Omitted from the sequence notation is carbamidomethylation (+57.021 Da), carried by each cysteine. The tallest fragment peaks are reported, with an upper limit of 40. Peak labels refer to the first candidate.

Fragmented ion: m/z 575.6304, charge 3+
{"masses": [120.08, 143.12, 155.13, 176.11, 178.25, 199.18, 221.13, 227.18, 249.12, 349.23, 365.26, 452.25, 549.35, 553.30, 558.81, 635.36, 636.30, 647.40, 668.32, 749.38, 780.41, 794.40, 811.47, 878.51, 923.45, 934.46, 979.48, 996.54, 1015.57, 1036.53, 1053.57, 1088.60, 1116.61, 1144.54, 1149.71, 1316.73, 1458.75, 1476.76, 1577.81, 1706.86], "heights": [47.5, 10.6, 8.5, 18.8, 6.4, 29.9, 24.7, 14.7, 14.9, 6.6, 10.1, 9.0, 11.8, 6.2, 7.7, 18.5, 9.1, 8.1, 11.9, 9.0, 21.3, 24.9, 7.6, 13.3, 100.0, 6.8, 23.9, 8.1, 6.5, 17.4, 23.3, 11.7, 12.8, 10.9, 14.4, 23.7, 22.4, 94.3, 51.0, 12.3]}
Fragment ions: y_1 +K[Label:13C(6)15N(2)] = 155.13; y_3 +PL = 365.26; y_5 +PS = 549.35; y_8 +TDL = 878.51; y_9 +H = 1015.57; y_10 +T = 1116.61; y_10++ = 558.81; y_12 +TV = 1316.73; y_13 +C = 1476.76; y_14 +T = 1577.81; b_2 +FT = 249.12; y_13-H2O = 1458.75; y_14-H2O++ = 780.41; a_2 = 221.13; imm. F = 120.08
Suggested sequence: FTCTVTHTDLPSPLK[Label:13C(6)15N(2)] [secure, 99%]
Explained intensity: 47%
Backbone bonds with an ion: 9 of 14
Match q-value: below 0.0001
Measured neutral mass: 1723.869 Da
Order taken from the database: T4-V5, T8-L10, P11-S12, P13-L14

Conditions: Organism: Homo sapiens. The sample: strain: Jurkat T cells with heavy-labelled Raji B cells; material: PD-1-OST affinity-purified complexes from cell lysate; extract: Strep-Tactin affinity purification. The digesting enzyme was trypsin. Spectra from Orbitrap Fusion Lumos. Peaks come from MaxQuant's processed lists, in which most multiply charged fragments are given as 1+.